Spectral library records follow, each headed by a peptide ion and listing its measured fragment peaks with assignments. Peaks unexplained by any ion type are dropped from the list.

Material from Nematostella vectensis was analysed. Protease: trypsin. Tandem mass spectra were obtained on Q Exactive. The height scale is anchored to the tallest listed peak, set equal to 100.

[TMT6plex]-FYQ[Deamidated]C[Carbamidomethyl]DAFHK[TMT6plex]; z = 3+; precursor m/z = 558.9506
    110.071  59.3 "imm(H)"
    120.081  58.5 "imm(F)"
    136.075  8.2 "imm(Y)"
    230.169  40.2 "whole tag"
    285.133  4.5 "internal FH"
    349.242  3.2 "a1"
    376.274  63.4 "y1"
    377.237  14.8 "b1"
    495.323  5.8 "y2-18"
    512.302  5.0 "a2"
    513.333  100.0 "y2"
    540.300  20.7 "b2"
    660.401  16.5 "y3"
    731.437  8.7 "y4"
    829.372  4.8 "b4"
    846.463  3.4 "y5"
    944.399  47.3 "b5"
    987.440  4.0 "a6"
    1015.436  18.1 "b6"
    1134.509  4.3 "a7"
    1162.504  5.5 "b7"
Est. probability: 98%